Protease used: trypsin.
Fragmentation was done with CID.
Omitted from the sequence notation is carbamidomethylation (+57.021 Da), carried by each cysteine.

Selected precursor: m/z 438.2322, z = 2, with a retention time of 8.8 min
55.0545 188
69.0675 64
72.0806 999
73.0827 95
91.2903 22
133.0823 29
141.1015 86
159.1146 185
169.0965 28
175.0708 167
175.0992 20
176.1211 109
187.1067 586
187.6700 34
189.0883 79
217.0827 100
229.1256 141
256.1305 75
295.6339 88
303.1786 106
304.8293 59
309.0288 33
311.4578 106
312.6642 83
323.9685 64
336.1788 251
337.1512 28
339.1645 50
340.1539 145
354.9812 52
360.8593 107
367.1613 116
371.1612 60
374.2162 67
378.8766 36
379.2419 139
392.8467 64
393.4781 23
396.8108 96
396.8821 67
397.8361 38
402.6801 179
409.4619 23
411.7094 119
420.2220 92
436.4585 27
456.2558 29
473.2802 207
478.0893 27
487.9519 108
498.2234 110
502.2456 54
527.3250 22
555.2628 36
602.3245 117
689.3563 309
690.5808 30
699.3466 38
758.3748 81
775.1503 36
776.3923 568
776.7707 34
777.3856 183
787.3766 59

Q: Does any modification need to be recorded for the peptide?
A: None to report.

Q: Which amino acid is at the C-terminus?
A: Arginine, i.e. R.

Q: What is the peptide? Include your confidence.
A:
1. VSSEVAQR	99%

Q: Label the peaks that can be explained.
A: 72.0806 -> immonium V, 73.0827 -> immonium V isotope, 159.1146 -> a2, 169.0965 -> b2-H2O, 175.0708 -> int. SS, 187.1067 -> b2, 189.0883 -> int. SE-CO, 217.0827 -> int. SE, 256.1305 -> b3-H2O, 303.1786 -> y2, 336.1788 -> y6-H2O^2+, 374.2162 -> y3, 456.2558 -> y4-NH3, 473.2802 -> y4, 502.2456 -> b5, 602.3245 -> y5, 689.3563 -> y6, 758.3748 -> y7-H2O, 776.3923 -> y7

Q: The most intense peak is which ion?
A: m/z 72.0806 is assigned as immonium V, that is, the immonium ion of valine.

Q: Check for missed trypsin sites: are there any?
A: No site was missed.

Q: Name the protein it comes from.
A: Large ribosomal subunit protein uL13 (rpl13P, I3R8A4), residues 22 to 29; the same sequence is also encoded elsewhere (other genes: 1).